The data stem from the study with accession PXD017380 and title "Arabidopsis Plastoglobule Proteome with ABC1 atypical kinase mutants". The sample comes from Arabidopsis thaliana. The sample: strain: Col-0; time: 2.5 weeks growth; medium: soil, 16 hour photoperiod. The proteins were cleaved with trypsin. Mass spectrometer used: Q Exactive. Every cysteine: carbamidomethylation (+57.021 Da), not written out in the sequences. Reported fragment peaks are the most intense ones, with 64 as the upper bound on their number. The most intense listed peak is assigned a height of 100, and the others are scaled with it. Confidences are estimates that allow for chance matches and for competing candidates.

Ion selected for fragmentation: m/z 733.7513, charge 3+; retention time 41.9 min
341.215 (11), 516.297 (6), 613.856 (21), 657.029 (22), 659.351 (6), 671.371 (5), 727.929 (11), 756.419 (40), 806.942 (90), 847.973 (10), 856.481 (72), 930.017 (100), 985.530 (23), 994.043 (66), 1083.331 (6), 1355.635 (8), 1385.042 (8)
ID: LVQFVTGIDNIRDVIPFPR [90%]
PTMs: none; Chemical formula: C102H163N27O27; Calculated mass: 2198.2212 Da; Precursor error: +5.0 ppm; Cleavages seen: 8 of 18
Peak annotations: y16²⁺ 930.017, y14²⁺ 806.942, y15²⁺ 856.481, y17²⁺ 994.043, y13²⁺ 756.419, y17-NH3²⁺ 985.530, y10²⁺ 613.856, b3 341.215, y15-NH3²⁺ 847.973, y4 516.297, y11²⁺ 671.371